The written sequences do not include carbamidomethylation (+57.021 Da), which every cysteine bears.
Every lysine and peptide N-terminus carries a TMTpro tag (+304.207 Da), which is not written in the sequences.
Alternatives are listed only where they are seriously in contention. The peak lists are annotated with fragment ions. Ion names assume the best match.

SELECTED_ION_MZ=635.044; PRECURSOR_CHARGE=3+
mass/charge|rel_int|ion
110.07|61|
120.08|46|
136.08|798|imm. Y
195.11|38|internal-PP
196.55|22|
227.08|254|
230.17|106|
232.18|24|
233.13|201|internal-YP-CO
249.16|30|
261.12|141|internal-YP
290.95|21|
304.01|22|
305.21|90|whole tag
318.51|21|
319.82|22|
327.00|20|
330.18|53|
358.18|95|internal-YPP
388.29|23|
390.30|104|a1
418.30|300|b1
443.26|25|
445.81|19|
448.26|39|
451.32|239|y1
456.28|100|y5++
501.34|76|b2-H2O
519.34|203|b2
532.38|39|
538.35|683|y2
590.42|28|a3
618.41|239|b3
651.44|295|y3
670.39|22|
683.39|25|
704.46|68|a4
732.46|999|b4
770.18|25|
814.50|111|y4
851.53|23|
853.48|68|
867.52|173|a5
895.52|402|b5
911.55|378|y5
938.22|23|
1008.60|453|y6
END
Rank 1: ITVNYPPYISK
ID confidence: confident, 99%
Elemental formula: C78[13C]14H145N15[15N]4O23 | Calculated monoisotopic mass: 1902.1112 Da | Explained intensity: 86% | Backbone bonds with an ion: 10 of 10 | Protein match: Opioid-binding protein/cell adhesion molecule (Opcml, P32736) | Observed mass: 1902.110 Da | Order not shown by the fragments: none

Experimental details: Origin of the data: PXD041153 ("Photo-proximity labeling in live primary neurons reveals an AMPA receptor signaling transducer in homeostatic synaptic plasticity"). Taxon: Rattus norvegicus. Photo-proximity labeling with antibody-conjugated flavin photocatalysts was used in live primary rat neurons to biotinylate and recover proteins near the GluA1 subunit of AMPA receptors. Enriched proteins were quantified by TMT multiplexed proteomics to find interactors, leading to a calcium sensor involved in homeostatic plasticity. Sample conditions: material: primary neurons. Proteins were proteolysed with trypsin. What were the spectra measured on? Orbitrap Exploris 480. Multiply charged fragments may be listed at their singly charged m/z, since the data were charge-deconvoluted.